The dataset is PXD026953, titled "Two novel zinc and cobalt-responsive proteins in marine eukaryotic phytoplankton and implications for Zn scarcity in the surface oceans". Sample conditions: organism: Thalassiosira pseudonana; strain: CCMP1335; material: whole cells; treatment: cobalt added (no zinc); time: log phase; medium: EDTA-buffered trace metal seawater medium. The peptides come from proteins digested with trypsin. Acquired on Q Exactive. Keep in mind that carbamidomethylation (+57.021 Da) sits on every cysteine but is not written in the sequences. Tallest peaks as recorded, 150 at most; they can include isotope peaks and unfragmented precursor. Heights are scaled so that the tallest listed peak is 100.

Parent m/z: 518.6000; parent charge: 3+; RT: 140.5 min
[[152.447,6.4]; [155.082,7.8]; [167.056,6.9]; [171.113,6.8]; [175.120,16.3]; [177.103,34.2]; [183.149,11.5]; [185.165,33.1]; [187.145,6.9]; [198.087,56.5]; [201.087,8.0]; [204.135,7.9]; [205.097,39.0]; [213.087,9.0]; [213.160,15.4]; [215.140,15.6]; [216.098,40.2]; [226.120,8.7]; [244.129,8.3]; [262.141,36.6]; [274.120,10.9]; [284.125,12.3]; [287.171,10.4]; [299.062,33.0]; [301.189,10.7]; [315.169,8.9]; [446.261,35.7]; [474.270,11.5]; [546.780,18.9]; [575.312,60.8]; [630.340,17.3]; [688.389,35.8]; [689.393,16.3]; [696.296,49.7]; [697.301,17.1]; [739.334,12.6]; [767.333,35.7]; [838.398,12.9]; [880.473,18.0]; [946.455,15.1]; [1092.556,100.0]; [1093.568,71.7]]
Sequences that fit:
1. FGSAVPDAVIEALDK with a sodium ion in place of a proton (+21.982 Da); the site is not settled (0.90)
Measured neutral mass: 1552.778 Da
What each peak is: internal AV at 171.113; a2 at 177.103; internal VI-CO at 185.165; internal GSA-H2O at 198.087; internal EA at 201.087; b2 at 205.097; internal VI at 213.160; internal GSA at 216.098; y2-H2O at 244.129; y2 at 262.141; b3-H2O at 274.120; internal GSAV at 315.169; y4 at 446.261; y10++ at 546.780; y6 at 688.389; y6 iso1 at 689.393; b7 at 696.296; b7 iso1 at 697.301; a8 at 739.334; b8 at 767.333; y10 at 1092.556; y10 iso1 at 1093.568